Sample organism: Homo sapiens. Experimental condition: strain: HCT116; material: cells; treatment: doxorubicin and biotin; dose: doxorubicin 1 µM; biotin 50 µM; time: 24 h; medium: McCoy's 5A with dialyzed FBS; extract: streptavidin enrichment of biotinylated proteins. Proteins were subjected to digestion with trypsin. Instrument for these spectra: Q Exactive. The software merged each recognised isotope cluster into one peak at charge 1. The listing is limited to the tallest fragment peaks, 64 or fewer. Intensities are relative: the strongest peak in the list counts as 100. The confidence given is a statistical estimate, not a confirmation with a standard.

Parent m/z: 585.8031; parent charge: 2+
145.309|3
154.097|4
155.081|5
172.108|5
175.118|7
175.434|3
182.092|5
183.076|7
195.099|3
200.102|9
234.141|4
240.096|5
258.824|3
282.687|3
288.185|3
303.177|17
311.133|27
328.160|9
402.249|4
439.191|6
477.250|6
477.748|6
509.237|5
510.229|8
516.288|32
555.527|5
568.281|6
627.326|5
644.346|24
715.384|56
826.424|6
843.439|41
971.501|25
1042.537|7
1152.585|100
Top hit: QAQQAQNVQR
Probability: 0.99
Other candidates: none
PTMs: none; Matched intensity: 65%; Cleavages seen: 9 of 9; Source protein: Suppressor of SWI4 1 homolog (PPAN, Q9NQ55); Protein positions: 326-335; Protein's organism: Homo sapiens; Order taken from the database: none
Interpreted peaks: 172.108 (a2), 175.118 (y1), 182.092 (b2-H2O), 183.076 (b2-NH3), 200.102 (b2), 303.177 (y2), 311.133 (b3-NH3), 328.160 (b3), 402.249 (y3), 439.191 (b4-NH3), 510.229 (b5-NH3), 516.288 (y4), 627.326 (y5-NH3), 644.346 (y5), 715.384 (y6), 826.424 (y7-NH3), 843.439 (y7), 971.501 (y8), 1042.537 (y9)